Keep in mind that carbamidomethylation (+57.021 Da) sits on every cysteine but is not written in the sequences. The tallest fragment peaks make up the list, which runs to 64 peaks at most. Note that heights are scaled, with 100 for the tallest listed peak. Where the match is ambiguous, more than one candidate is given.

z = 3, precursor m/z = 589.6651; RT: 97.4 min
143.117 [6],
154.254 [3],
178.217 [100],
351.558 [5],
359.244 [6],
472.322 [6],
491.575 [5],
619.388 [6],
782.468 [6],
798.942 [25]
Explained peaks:
- y3 +IAR, 359.244
- y4 +L, 472.322
- y5 +F, 619.388
- y6 +Y, 782.468
- y13 2+, 798.942
- a2, 143.117
Candidates: {"GLSELRSELYFLIAR": "90%"}
Formula: C81H131N21O23 | Error: +0.5 ppm | Matched intensity: 33% | Bonds covered: 5 of 14 | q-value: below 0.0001 | From protein: PH-interacting protein (PHIP, Q8WWQ0) | Species: Homo sapiens | Order taken from the database: G1-L2, S3-L9, I13-R15

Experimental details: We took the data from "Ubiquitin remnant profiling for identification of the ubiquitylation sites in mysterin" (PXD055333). The biological source of the sample is Homo sapiens. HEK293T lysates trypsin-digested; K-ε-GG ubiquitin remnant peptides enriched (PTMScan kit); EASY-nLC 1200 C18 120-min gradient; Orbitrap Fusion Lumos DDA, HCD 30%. The sample: strain: HEK293T; material: cells; genotype: mysterin RING finger mutant (H4014N) overexpression; extract: K-ε-GG ubiquitin remnant peptide enrichment. Proteolysis: trypsin. MS/MS on Orbitrap Fusion Lumos, fragmentation by HCD.